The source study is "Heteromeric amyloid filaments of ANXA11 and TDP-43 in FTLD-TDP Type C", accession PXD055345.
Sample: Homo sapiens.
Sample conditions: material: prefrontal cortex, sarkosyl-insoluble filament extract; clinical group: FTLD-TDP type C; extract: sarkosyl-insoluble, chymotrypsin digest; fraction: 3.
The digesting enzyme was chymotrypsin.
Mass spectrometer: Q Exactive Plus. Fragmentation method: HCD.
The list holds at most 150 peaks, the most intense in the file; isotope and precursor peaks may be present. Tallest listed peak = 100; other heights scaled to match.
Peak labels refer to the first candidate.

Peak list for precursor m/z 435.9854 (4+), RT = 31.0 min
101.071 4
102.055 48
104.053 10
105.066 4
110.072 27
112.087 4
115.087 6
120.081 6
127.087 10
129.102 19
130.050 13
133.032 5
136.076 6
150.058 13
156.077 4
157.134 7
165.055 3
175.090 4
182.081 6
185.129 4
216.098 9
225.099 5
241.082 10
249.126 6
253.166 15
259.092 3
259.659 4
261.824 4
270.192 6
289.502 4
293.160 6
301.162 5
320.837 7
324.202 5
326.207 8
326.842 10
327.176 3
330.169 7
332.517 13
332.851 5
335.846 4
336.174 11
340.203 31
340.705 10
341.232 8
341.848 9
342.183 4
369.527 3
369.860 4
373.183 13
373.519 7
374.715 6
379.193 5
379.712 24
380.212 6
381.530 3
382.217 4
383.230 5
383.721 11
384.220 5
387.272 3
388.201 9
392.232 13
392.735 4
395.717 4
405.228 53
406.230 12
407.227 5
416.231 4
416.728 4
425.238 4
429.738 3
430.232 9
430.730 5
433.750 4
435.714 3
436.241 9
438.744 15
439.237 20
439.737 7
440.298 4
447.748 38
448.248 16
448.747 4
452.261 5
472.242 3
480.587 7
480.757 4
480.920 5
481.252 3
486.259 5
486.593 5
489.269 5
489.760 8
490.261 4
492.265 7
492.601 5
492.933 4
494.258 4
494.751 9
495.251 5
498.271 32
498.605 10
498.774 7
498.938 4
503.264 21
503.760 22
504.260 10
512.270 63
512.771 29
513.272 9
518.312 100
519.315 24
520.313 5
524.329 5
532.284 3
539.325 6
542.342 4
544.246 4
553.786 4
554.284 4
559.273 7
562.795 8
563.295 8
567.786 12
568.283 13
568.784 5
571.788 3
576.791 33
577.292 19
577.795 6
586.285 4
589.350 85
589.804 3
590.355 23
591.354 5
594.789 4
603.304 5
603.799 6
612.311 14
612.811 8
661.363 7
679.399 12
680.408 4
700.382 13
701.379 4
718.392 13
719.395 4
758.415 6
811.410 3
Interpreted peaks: 150.058 (y1 +M) | 249.126 (y2 +V) | 405.228 (y3 +R) | 518.312 (y4 +L) | 259.659 (y4^2+) | 589.350 (y5 +A) | 718.392 (y6 +E) | 301.162 (b3 +SGR) | 542.342 (b5 +KI) | 679.399 (b6 +H) | 340.203 (b6^2+) | 383.721 (b7^2+ +S) | 447.748 (b8^2+ +Q) | 512.270 (b9^2+ +E) | 341.848 (b9^3+) | 576.791 (b10^2+ +E) | 612.311 (b11^2+ +A) | 498.271 (b13^3+ +LR) | 388.201 (y3-17) | 700.382 (y6-18) | 524.329 (b5-18) | 374.715 (b7-18^2+) | 438.744 (b8-18^2+) | 439.237 (b8-17^2+) | 503.264 (b9-18^2+) | 503.760 (b9-17^2+) | 567.786 (b10-18^2+) | 568.283 (b10-17^2+) | 603.304 (b11-18^2+) | 603.799 (b11-17^2+) | 157.134 (int(AL-28)) | 185.129 (int(AL)) | 216.098 (int(SQ)) | 225.099 (int(HS)) | 241.082 (int(EE-18)) | 259.092 (int(EE)) | 270.192 (int(LR)) | 341.232 (int(ALR)) | 440.298 (int(ALRV)) | 101.071 (immonium Q) | 102.055 (immonium E) | 104.053 (immonium M) | 110.072 (immonium H) | 112.087 (immonium R-17) | 340.705 (b6^2+ isotope) | 342.183 (b9^3+ isotope) | 384.220 (b7^2+ isotope) | 406.230 (y3 isotope) | 439.737 (b8-17^2+ isotope) | 448.248 (b8^2+ isotope) | 448.747 (b8^2+ 2nd isotope) | 498.605 (b13^3+ isotope) | 498.938 (b13^3+ 2nd isotope) | 504.260 (b9-17^2+ isotope) | 512.771 (b9^2+ isotope) | 513.272 (b9^2+ 2nd isotope) | 519.315 (y4 isotope) | 520.313 (y4 2nd isotope) | 568.784 (b10-17^2+ isotope) | 577.292 (b10^2+ isotope) | 577.795 (b10^2+ 2nd isotope) | 590.355 (y5 isotope) | 591.354 (y5 2nd isotope) | 612.811 (b11^2+ isotope) | 680.408 (b6 isotope) | 701.379 (y6-18 isotope) | 719.395 (y6 isotope)
Sequences that fit:
1. SGRKIHSQEEALRVM	0.99
Mods: none
Calculated mass: 1739.9101 Da
Bond coverage: 11 of 14
Protein match: Pyridoxal kinase (PDXK, O00764)
Position in protein: 158-172
Neutral mass: 1739.912 Da
Termini: one end was not made by the enzyme